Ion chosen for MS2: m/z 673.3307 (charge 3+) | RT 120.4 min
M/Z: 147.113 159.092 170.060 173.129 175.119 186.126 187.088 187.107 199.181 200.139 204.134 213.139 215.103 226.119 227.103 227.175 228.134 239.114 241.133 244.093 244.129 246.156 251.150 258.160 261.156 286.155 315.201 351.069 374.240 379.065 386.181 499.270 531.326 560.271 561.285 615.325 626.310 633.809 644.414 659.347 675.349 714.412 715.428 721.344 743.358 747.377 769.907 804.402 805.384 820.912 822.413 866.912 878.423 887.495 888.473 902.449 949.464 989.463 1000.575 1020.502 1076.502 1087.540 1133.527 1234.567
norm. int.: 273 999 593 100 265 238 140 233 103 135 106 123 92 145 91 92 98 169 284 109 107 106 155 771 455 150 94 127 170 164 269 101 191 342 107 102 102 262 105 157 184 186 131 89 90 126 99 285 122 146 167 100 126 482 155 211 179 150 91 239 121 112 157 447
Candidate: WVFTHITGSGQEDWLNK
How sure: almost certain, 99%
Alternatives: none in contention
Mods: none; Theoretical neutral mass: 2016.9694 Da; Backbone bonds with an ion: 10 of 16; Precursor neutral mass: 2016.970 Da; Residues whose order the peaks leave open: W1-V2, F3-I6, G10-Q11, D13-W14
Identified fragments: 147.113 [y1], 159.092 [W immonium], 244.129 [y2-NH3], 258.160 [a2], 261.156 [y2], 286.155 [b2], 374.240 [y3], 386.181 [internal FTH], 499.270 [internal FTHI], 675.349 [y5], 804.402 [y6], 866.912 [y15 2+], 989.463 [y8], 1076.502 [y9], 1133.527 [y10], 1234.567 [y11]

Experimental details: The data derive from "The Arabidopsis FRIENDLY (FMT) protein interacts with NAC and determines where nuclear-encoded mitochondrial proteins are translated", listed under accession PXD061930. The sample analysed here came from Arabidopsis thaliana. Conditions of this sample: material: seedlings; time: 8 days growth, 6 h biotin labelling; medium: liquid medium; extract: streptavidin-purified biotinylated proteins, on-bead trypsin digest. The proteins underwent trypsin digestion. Instrument = Q Exactive Plus.